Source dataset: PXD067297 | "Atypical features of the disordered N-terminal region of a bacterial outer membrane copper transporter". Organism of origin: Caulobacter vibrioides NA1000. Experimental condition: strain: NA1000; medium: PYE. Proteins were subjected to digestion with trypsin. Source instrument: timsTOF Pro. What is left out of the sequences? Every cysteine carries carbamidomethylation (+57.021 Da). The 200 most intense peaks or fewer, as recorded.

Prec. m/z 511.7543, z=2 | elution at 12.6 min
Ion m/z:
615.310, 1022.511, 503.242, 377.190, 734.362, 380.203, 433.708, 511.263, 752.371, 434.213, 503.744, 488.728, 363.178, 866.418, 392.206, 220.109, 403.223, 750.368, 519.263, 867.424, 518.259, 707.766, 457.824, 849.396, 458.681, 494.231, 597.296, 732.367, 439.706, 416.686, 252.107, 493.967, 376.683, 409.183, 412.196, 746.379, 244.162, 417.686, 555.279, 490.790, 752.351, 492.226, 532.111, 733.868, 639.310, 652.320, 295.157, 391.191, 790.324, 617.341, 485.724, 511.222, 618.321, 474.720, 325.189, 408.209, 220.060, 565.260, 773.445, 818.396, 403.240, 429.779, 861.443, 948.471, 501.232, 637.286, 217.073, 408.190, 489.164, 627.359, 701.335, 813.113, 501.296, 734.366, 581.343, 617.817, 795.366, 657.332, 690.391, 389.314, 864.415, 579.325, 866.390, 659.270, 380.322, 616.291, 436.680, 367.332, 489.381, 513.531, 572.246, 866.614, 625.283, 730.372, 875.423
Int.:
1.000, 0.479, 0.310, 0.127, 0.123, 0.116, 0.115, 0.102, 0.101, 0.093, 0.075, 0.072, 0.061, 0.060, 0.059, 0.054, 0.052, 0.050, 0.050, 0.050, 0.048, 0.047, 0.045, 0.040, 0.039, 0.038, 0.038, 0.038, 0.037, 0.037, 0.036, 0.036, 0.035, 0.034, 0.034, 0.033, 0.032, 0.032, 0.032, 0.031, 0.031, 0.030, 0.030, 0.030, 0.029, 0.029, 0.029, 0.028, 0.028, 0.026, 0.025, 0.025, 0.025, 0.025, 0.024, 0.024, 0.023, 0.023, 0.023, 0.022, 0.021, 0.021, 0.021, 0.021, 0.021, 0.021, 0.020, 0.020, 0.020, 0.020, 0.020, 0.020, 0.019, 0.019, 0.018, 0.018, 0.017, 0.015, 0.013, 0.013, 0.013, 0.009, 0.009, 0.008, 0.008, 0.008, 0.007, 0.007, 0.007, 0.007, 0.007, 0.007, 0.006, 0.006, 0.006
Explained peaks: 252.107 (int. NH); 376.683 (y6(2+)); 403.223 (y3); 433.708 (y7(2+)); 434.213 (y7(2+) M+1); 501.232 (y4-NH3); 503.242 (parent-NH3(2+)); 503.744 (parent-NH3(2+) M+1); 518.259 (y4); 597.296 (y5-H2O); 615.310 (y5); 734.362 (y6-H2O); 752.371 (y6); 849.396 (y7-NH3); 866.418 (y7); 867.424 (y7 M+1); 948.471 (y8-NH3)
Peptide call: GVNHPDLDR (0.99)
Mods: none
Chemical formula: C42H67N15O15
Theoretical neutral mass: 1021.4941 Da
Precursor mass error: -0.1 ppm
Matched intensity: 45%
Bond coverage: 5 of 8
Taxon: Caulobacter vibrioides